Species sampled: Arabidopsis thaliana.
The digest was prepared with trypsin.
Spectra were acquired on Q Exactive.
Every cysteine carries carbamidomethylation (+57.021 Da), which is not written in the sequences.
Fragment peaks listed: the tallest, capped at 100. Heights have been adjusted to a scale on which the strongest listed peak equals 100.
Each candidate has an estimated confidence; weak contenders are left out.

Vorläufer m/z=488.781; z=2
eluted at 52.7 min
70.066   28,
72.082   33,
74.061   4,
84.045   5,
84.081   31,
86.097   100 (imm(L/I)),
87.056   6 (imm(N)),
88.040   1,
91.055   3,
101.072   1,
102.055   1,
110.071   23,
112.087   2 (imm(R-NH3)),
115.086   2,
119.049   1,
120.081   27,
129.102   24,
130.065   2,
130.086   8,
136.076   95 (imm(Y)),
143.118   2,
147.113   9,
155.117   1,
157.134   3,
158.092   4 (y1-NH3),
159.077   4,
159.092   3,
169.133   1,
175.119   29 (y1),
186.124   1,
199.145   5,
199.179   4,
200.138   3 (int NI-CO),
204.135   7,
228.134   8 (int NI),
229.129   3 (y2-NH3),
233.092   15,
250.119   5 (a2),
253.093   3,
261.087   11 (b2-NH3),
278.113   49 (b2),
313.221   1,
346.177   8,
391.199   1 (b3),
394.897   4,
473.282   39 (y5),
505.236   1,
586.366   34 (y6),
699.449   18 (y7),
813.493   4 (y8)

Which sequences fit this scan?
YNIIGGIAR
How sure: secure, 99%

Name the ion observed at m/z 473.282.
mz=473.282; ion=y5; description=the last 5 residues (GGIAR), charge 1+